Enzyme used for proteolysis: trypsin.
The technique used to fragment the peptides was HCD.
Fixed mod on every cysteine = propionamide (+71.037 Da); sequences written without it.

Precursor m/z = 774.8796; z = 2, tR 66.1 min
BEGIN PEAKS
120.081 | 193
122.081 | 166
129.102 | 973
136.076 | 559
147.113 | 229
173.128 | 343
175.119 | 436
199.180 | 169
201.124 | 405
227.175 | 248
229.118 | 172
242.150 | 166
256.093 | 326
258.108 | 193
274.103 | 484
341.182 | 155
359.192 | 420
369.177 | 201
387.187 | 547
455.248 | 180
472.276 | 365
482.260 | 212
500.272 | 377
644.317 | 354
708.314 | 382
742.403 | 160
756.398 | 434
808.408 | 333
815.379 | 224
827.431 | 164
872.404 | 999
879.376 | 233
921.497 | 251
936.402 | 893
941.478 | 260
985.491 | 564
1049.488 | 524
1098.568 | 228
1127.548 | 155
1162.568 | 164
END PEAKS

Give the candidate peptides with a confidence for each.
GTDILLGGNPAM[Oxidation]M[Oxidation]AR, 99%

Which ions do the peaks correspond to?
175.119 y1; 708.314 y6; 879.376 y8; 936.402 y9; 1049.488 y10; 1162.568 y11; 274.103 b3; 387.187 b4; 500.272 b5; 644.317 y6-CH4SO; 815.379 y8-CH4SO; 872.404 y9-CH4SO; 985.491 y10-CH4SO; 1098.568 y11-CH4SO; 256.093 b3-H2O; 369.177 b4-H2O; 482.260 b5-H2O; 359.192 a4; 472.276 a5

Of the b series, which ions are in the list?
b3, b4 and b5.

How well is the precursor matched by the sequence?
The error is +0.7 ppm, given a calculated m/z of 774.8791.

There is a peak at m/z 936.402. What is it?
You are looking at y9 at m/z 936.402, which corresponds to the last 9 residues (GGNPAMMAR), charge 1+.

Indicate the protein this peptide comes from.
Protein translocase subunit SecA (PANT1444_LOCUS21995, A0A7S0NGF1, Phaeocystis antarctica), residues 513 to 527.